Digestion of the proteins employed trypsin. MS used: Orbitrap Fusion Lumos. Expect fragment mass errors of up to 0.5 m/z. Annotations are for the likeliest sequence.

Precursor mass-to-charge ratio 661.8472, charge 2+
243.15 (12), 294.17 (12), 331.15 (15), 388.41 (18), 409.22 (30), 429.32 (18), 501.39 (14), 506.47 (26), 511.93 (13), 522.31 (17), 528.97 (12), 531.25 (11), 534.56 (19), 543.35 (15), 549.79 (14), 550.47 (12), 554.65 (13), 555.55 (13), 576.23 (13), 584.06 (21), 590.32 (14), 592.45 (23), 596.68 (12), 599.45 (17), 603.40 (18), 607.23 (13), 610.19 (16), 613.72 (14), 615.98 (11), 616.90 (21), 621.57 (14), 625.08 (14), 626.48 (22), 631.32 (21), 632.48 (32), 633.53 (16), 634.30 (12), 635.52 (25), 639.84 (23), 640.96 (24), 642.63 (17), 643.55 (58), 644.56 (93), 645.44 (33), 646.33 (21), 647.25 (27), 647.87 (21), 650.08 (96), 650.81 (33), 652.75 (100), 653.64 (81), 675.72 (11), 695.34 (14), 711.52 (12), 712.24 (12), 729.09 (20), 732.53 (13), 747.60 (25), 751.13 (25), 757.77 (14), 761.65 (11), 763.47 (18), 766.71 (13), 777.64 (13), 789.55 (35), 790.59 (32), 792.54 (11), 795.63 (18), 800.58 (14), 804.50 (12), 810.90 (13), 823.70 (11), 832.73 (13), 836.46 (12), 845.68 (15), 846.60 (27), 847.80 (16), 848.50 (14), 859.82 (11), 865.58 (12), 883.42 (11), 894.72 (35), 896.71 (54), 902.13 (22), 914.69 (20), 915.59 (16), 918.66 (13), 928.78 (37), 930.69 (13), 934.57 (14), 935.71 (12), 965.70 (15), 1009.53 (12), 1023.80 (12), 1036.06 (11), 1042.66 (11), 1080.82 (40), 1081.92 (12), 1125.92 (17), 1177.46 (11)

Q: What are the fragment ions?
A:
* 388.41 = y4
* 501.39 = y5
* 747.60 = y7
* 894.72 = y8
* 965.70 = y9
* 1080.82 = y10
* 243.15 = b2
* 429.32 = b4
* 576.23 = b5
* 804.50 = b7-H2O
* 652.75 = prec-H2O²⁺
* 1081.92 = y10 13C

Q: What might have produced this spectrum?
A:
  NQDAFFVLGGVR, 0.98

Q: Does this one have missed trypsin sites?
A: Missed cleavages: none.

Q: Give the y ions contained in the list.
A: y4, y5, y7, y8, y9 and y10.

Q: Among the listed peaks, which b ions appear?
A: b2, b4 and b5.